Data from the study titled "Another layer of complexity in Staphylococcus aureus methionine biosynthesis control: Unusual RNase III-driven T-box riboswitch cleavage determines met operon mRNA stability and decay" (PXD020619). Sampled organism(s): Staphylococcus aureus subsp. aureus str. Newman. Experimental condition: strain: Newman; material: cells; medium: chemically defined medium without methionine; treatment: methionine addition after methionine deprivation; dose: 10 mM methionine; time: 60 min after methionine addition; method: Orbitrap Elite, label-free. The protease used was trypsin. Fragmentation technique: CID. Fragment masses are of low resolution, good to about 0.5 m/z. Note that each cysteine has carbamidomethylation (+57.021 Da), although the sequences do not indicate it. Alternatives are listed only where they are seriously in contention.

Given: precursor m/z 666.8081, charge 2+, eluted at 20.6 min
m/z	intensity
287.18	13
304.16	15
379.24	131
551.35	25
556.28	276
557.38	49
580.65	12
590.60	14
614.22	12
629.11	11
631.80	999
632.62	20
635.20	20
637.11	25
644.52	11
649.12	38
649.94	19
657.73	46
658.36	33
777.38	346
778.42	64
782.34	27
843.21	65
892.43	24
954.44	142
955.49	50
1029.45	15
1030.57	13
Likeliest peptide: FRHDPEGDFGR [very high]
Modified residues: none | Calculated mass: 1331.6007 Da | Mass error: +0.7 ppm | Cleavages seen: 5 of 10 | Species: Staphylococcus aureus | Neutral mass: 1331.602 Da | Residues the ladder does not order: F1-R2, P5-E6, G7-D8, F9-R11
Annotated peaks:
287.18	13	b2-17
304.16	15	b2
379.24	131	y3
551.35	25	y5
556.28	276	b4
557.38	49	b4 M+1
580.65	12	?
590.60	14	?
614.22	12	?
629.11	11	?
631.80	999	?
632.62	20	?
635.20	20	b5-18
637.11	25	?
644.52	11	?
649.12	38	?
649.94	19	?
657.73	46	p-18^2
658.36	33	?
777.38	346	y7
778.42	64	y7 M+1
782.34	27	b6
843.21	65	?
892.43	24	y8
954.44	142	b8
955.49	50	b8 M+1
1029.45	15	?
1030.57	13	?